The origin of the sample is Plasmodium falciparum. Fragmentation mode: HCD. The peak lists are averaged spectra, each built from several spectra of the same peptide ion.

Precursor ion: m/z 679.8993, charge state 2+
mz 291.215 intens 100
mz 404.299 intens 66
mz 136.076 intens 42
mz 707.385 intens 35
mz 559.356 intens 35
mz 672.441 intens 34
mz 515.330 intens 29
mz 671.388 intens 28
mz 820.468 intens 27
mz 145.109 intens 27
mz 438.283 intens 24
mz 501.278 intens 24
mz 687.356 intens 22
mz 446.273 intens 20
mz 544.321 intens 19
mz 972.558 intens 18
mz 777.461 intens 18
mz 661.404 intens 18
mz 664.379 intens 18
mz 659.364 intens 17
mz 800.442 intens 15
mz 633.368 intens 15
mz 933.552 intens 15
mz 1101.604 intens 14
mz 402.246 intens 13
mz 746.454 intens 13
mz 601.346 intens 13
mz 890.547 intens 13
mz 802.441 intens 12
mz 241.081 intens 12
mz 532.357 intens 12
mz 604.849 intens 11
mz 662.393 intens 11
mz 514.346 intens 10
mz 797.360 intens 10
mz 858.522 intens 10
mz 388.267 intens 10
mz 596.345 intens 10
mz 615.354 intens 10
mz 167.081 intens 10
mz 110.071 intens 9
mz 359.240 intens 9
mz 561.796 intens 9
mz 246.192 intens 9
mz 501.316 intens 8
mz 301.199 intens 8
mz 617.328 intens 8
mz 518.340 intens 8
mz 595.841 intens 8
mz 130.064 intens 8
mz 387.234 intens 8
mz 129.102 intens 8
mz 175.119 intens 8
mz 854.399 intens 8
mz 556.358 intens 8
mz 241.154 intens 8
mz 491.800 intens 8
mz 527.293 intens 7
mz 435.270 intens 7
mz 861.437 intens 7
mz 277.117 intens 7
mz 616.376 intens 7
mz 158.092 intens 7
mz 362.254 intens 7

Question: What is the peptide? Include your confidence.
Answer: (itraq4)-LENWIISALR (prob. 0.99)

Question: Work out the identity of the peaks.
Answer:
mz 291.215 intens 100 [n/a]
mz 404.299 intens 66 [n/a]
mz 136.076 intens 42 [n/a]
mz 707.385 intens 35 [n/a]
mz 559.356 intens 35 [y5]
mz 672.441 intens 34 [y6]
mz 515.330 intens 29 [n/a]
mz 671.388 intens 28 [p-NH3²⁺]
mz 820.468 intens 27 [n/a]
mz 145.109 intens 27 [tag ion]
mz 438.283 intens 24 [n/a]
mz 501.278 intens 24 [b3]
mz 687.356 intens 22 [b4]
mz 446.273 intens 20 [y4]
mz 544.321 intens 19 [n/a]
mz 972.558 intens 18 [y8]
mz 777.461 intens 18 [n/a]
mz 661.404 intens 18 [n/a]
mz 664.379 intens 18 [n/a]
mz 659.364 intens 17 [a4]
mz 800.442 intens 15 [b5]
mz 633.368 intens 15 [n/a]
mz 933.552 intens 15 [n/a]
mz 1101.604 intens 14 [y9]
mz 402.246 intens 13 [n/a]
mz 746.454 intens 13 [n/a]
mz 601.346 intens 13 [n/a]
mz 890.547 intens 13 [n/a]
mz 802.441 intens 12 [n/a]
mz 241.081 intens 12 [n/a]
mz 532.357 intens 12 [n/a]
mz 604.849 intens 11 [n/a]
mz 662.393 intens 11 [n/a]
mz 514.346 intens 10 [n/a]
mz 797.360 intens 10 [n/a]
mz 858.522 intens 10 [y7]
mz 388.267 intens 10 [n/a]
mz 596.345 intens 10 [n/a]
mz 615.354 intens 10 [n/a]
mz 167.081 intens 10 [n/a]
mz 110.071 intens 9 [n/a]
mz 359.240 intens 9 [y3]
mz 561.796 intens 9 [n/a]
mz 246.192 intens 9 [n/a]
mz 501.316 intens 8 [n/a]
mz 301.199 intens 8 [n/a]
mz 617.328 intens 8 [n/a]
mz 518.340 intens 8 [n/a]
mz 595.841 intens 8 [n/a]
mz 130.064 intens 8 [n/a]
mz 387.234 intens 8 [b2]
mz 129.102 intens 8 [n/a]
mz 175.119 intens 8 [y1]
mz 854.399 intens 8 [n/a]
mz 556.358 intens 8 [n/a]
mz 241.154 intens 8 [n/a]
mz 491.800 intens 8 [n/a]
mz 527.293 intens 7 [int. NWII]
mz 435.270 intens 7 [n/a]
mz 861.437 intens 7 [n/a]
mz 277.117 intens 7 [n/a]
mz 616.376 intens 7 [n/a]
mz 158.092 intens 7 [y1-NH3]
mz 362.254 intens 7 [n/a]

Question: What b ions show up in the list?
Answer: b2, b3, b4 and b5.